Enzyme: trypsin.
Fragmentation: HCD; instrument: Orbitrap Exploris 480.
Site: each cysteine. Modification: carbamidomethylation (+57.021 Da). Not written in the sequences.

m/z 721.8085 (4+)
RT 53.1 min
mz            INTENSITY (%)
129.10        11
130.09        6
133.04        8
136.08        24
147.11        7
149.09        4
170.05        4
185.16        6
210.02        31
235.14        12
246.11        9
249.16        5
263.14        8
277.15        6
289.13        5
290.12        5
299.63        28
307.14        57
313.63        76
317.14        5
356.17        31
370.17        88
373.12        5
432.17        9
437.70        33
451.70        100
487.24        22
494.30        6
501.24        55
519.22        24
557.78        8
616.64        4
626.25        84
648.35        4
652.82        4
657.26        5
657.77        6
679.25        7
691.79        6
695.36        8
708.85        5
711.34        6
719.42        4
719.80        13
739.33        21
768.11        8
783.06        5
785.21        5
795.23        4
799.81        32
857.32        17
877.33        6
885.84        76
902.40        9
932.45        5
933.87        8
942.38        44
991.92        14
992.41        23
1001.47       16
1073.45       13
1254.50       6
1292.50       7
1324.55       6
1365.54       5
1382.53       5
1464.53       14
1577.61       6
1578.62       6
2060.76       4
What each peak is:
129.10: y1-H2O
130.09: y1-NH3
133.04: a1
136.08: Imm-Y
147.11: y1
235.14: internal-YV-CO
249.16: internal-IY-CO
263.14: internal-YV
277.15: internal-IY
289.13: y2-H2O
290.12: y2-NH3
307.14: y2
313.63: b5(2+)
317.14: b2
370.17: b6(2+)
373.12: internal-CPD
432.17: b3
451.70: b7(2+)
501.24: b8(2+)
519.22: y4
557.78: b9(2+)
626.25: b5
679.25: y5
711.34: a6
719.80: y13(2+)
739.33: b6
799.81: y14(2+)
857.32: y15(2+)
885.84: y16(2+)
902.40: b7
933.87: y17-NH3(2+)
942.38: y17(2+)
991.92: y18(2+)
992.41: y18(2+) isotope
1001.47: b8
1073.45: y19(2+)
1324.55: y11
Ranking:
#1 CRN(deam)GHIYVIGDCGGAMERGTCPDCK (prob. 0.98)
Mods: deamidation on N3; Chemical formula: C114H182N38O40S5; Mass error: +2.4 ppm; Share of listed intensity explained: 75%; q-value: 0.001; Measured neutral mass: 2883.205 Da; Order not shown by the fragments: C1-R2, G4-H5, A15-T20, P22-D23